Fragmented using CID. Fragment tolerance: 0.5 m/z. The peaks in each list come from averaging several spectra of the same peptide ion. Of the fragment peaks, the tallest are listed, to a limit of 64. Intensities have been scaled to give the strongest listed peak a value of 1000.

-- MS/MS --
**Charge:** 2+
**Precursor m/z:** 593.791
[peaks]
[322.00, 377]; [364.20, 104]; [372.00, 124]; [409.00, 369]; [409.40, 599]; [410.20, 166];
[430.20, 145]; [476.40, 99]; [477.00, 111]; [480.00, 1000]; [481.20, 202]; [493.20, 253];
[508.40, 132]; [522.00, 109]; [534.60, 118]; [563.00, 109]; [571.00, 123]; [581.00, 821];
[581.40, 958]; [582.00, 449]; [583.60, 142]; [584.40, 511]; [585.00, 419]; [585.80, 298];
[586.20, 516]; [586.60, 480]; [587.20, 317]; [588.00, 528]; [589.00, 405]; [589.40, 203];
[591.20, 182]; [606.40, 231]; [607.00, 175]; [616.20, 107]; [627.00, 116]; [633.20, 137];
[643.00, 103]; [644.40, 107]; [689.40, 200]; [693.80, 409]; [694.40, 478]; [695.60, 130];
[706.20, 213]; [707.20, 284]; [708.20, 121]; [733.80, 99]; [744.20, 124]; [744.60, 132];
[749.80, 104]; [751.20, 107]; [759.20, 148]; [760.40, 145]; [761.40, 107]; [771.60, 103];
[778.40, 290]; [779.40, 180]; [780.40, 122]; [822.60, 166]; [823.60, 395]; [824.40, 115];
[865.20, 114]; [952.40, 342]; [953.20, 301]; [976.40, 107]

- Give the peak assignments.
  y2 +FR = 322.00 | y3 +S = 409.40 | y5 +TA = 581.40 | y6 +I = 694.40 | y7 +E = 823.60 | y8 +E = 952.40 | y8²⁺ = 477.00 | b3 +SFE = 364.20 | b4 +E = 493.20 | b5 +I = 606.40 | b6 +T = 707.20 | b7 +A = 778.40 | b6-H2O = 689.40 | precursor-H2O²⁺ = 585.00 | y3 13C = 410.20 | y6 13C = 695.60 | b6 13C = 708.20 | b7 13C = 779.40 | y7 13C = 824.40

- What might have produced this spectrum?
  1. SFEEITASFR (prob. 0.99)

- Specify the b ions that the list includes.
  b3, b4, b5, b6 and b7.

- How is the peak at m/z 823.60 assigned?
  m/z 823.60, ion y7, the last 7 residues (EITASFR), charge 1+.

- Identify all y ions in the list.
  y2, y3, y5, y6, y7 and y8.